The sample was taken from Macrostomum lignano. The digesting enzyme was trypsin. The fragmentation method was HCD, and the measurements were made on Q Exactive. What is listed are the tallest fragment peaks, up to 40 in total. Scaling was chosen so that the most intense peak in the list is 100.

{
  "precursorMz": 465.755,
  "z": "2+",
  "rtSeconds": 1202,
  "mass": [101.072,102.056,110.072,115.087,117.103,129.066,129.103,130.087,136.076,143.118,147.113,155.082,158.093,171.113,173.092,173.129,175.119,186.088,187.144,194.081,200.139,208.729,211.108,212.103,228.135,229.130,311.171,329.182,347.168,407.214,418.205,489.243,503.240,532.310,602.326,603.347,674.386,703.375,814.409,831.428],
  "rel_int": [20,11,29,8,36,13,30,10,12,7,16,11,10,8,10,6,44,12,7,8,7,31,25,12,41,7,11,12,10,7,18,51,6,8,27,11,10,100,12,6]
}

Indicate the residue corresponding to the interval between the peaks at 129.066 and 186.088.
Gap 57.022: glycine (G), residue mass 57.021.

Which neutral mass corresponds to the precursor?
929.495 Da, calculated as (m/z − 1.00728) × 2.

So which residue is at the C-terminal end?
Lysine (K)

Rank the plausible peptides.
- GAGAAAAGSLGK (95%)

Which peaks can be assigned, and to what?
101.072 a2, 129.066 b2, 129.103 y1-H2O, 130.087 y1-NH3, 147.113 y1, 158.093 a3, 186.088 b3, 329.182 y8-NH3++, 532.310 y6, 603.347 y7, 674.386 y8
Probably mixed in: VQTIAAGDR, charge 2, m/z 465.75; its peaks: 175.119 y1, 228.135 b2, 347.168 y3, 418.205 y4, 489.243 y5, 602.326 y6, 703.375 y7, 831.428 y8